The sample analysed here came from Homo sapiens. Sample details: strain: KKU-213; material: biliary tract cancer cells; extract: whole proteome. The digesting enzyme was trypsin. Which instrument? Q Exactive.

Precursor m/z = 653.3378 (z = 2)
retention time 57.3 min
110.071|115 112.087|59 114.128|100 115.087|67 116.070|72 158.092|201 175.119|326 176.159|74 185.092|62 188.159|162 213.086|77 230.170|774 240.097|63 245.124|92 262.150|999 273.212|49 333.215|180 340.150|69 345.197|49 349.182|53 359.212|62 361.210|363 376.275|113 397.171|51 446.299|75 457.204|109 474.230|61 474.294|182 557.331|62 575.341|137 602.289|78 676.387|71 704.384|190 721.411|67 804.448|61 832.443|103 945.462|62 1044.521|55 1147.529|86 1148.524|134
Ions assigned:
175.119 → y1 +R
262.150 → y2 +S
474.230 → y4 +PD
602.289 → y5 +Q
945.462 → y8 +ITE
361.210 → b1 +[TMT6plex]-M
474.294 → b2 +I
575.341 → b3 +T
704.384 → b4 +E
832.443 → b5 +Q
1044.521 → b7 +PD
158.092 → y1-NH3
245.124 → y2-NH3
457.204 → y4-NH3
557.331 → b3-H2O
333.215 → a1
446.299 → a2
676.387 → a4
804.448 → a5
185.092 → internal PD-CO
213.086 → internal PD
112.087 → imm. R-NH3
230.170 → whole tag
Peptide: [TMT6plex]-MITEQPDSR
Estimated probability: 99%
Also possible: none close
Modifications: a TMT 6/10/11-plex tag on the N-terminus; Formula: C51[13C]4H93N14[15N]O19S; Calculated monoisotopic mass: 1304.6597 Da; Share of listed intensity explained: 76%; Bonds covered: 7 of 8; From protein: Isoform 2 of Nucleolysin TIAR (TIAL1, Q01085-2); Position in protein: 40-48; Precursor neutral mass: 1304.661 Da; Residues whose order the peaks leave open: P6-D7